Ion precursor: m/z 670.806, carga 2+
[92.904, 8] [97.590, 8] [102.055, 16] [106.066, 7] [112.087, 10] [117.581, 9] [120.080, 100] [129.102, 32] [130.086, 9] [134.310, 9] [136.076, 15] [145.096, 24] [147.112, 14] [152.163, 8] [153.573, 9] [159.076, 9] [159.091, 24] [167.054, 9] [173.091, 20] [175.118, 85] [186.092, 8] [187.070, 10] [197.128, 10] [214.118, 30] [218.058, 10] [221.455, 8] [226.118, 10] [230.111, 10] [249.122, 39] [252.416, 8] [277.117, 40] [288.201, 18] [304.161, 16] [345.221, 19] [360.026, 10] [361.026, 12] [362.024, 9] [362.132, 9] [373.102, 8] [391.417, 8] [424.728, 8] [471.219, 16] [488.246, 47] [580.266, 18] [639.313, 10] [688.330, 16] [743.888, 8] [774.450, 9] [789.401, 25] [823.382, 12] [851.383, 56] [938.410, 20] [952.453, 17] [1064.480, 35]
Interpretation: FEGGVYAEPTDR (prob. 0.90)
Modified residues: none
Elemental formula: C59H85N15O21
Intensity explained: 52%
Cleavages seen: 5 of 11
Precursor neutral mass: 1339.597 Da
Residues the ladder does not order: F1-E2, G3-V5, A7-E8, P9-D11
What each peak is:
[92.904, 8][?] [97.590, 8][?] [102.055, 16][imm E] [106.066, 7][?] [112.087, 10][imm R-NH3] [117.581, 9][?] [120.080, 100][imm F] [129.102, 32][?] [130.086, 9][?] [134.310, 9][?] [136.076, 15][imm Y] [145.096, 24][?] [147.112, 14][?] [152.163, 8][?] [153.573, 9][?] [159.076, 9][int EG-CO] [159.091, 24][?] [167.054, 9][?] [173.091, 20][?] [175.118, 85][y(1)] [186.092, 8][?] [187.070, 10][int EG] [197.128, 10][?] [214.118, 30][int GGV] [218.058, 10][?] [221.455, 8][?] [226.118, 10][?] [230.111, 10][?] [249.122, 39][a(2)] [252.416, 8][?] [277.117, 40][b(2)] [288.201, 18][?] [304.161, 16][?] [345.221, 19][?] [360.026, 10][?] [361.026, 12][?] [362.024, 9][?] [362.132, 9][?] [373.102, 8][?] [391.417, 8][?] [424.728, 8][?] [471.219, 16][y(4)-NH3] [488.246, 47][y(4)] [580.266, 18][?] [639.313, 10][?] [688.330, 16][y(6)] [743.888, 8][?] [774.450, 9][?] [789.401, 25][?] [823.382, 12][?] [851.383, 56][y(7)] [938.410, 20][?] [952.453, 17][?] [1064.480, 35][y(10)]

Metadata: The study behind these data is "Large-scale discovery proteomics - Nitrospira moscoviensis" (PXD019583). Source organism: Nitrospira moscoviensis. Recorded for this sample: run type: fraction series; strain: M-1; genome: NZ_CP011801.1; material: cells; medium: NOB mineral salts medium with nitrite; setting: membrane bioreactor, steady state; extract: soluble protein fraction, high pH reversed-phase fractionated; fraction: high pH fraction 2. The proteins were cleaved with trypsin. MS/MS acquired on Q Exactive.